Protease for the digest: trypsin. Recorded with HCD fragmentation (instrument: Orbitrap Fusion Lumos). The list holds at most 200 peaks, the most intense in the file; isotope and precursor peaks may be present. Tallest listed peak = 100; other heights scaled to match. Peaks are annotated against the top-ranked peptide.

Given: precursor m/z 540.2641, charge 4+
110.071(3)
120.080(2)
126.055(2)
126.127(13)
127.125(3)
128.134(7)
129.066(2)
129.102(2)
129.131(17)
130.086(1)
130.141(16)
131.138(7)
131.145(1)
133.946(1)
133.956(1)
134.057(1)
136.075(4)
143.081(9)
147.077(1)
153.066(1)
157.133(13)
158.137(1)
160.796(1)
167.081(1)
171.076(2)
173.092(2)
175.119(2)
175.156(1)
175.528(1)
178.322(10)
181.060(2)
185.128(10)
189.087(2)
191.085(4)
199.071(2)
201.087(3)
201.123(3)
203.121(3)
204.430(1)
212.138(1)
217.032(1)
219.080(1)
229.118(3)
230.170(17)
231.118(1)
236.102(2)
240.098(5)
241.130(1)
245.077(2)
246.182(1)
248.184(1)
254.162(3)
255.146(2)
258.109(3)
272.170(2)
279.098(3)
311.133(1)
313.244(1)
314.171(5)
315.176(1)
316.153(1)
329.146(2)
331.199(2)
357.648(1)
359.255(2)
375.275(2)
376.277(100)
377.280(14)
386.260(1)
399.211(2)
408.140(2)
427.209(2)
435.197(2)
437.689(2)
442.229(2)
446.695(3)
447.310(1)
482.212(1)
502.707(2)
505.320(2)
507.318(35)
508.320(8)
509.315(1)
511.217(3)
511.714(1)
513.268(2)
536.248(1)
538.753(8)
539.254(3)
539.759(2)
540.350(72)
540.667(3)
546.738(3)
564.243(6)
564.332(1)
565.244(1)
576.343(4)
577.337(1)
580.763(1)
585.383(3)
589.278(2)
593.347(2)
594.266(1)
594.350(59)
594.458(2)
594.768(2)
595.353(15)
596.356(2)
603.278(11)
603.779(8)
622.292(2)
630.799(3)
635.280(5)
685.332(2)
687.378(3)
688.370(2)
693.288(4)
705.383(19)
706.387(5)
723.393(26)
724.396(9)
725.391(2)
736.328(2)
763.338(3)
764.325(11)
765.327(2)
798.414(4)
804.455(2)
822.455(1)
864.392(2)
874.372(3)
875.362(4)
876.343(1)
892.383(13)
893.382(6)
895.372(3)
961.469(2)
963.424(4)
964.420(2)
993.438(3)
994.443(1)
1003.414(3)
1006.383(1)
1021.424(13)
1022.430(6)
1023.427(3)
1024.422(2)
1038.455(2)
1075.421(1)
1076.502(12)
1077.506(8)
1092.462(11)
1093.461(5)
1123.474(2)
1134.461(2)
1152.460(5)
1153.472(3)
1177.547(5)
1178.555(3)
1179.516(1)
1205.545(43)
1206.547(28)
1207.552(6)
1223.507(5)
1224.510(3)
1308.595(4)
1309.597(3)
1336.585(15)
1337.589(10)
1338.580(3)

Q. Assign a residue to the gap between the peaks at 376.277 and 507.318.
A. The gap comes to 131.041. The residue that fits is methionine (M), residue mass 131.040.

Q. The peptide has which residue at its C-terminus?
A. K, lysine.

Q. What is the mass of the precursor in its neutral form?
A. 2157.027 Da, where the mass equals 4 times (m/z − 1.00728).

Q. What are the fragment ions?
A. 376.28 y1 +K(tmt), 507.32 y2 +M, 254.16 y2^2, 594.35 y3 +S, 723.39 y4 +E, 822.46 y5 +V, 185.13 b2 +LA, 314.17 b3 +E, 442.23 b4 +Q, 513.27 b5 +A, 798.41 b7 +ER, 961.47 b8 +Y, 1076.50 b9 +D, 1205.55 b10 +E, 603.28 b10^2, 1336.59 b11 +M, 359.26 y1-NH3, 576.34 y3-H2O, 705.38 y4-H2O, 804.46 y5-H2O, 594.27 b10-H2O^2, 594.77 b10-NH3^2, 157.13 a2, 1177.55 a10, 1308.60 a11, 173.09 AE-CO internal, 191.09 SM-CO internal, 201.09 AE internal, 201.12 VE-CO internal, 203.12 MV-CO internal, 219.08 SM internal, 229.12 VE internal, 231.12 MV internal, 240.10 EQ-H2O internal, 245.08 DE internal, 258.11 EQ internal, 279.10 YD internal, 311.13 AEQ-H2O internal, 316.15 VES internal, 329.15 AEQ internal, 408.14 YDE internal, 435.20 RYD internal, 564.24 ERYD internal, 136.08 imm Y, 230.17 intact tag, 126.13 tag reporter, 127.13 tag reporter, 128.13 tag reporter, 129.13 tag reporter, 130.14 tag reporter, 131.14 tag reporter, 131.15 tag reporter, 158.14 a2+i, 315.18 b3+i, 377.28 y1+i, 508.32 y2+i, 565.24 ERYD internal+i, 595.35 y3+i, 596.36 y3+2i, 603.78 b10^2+i, 706.39 y4-H2O+i, 724.40 y4+i, 1077.51 b9+i, 1178.56 a10+i, 1206.55 b10+i, 1207.55 b10+2i, 1309.60 a11+i, 1337.59 b11+i

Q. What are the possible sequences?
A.
1. LAEQAERYDEMVESMK(tmt) - 0.99

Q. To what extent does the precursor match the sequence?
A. That is an error of -0.6 ppm, since the calculated m/z is 540.2644.

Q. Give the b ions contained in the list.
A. b2, b3, b4, b5, b7, b8, b9, b10 and b11.

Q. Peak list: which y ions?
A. y1, y2, y3, y4 and y5.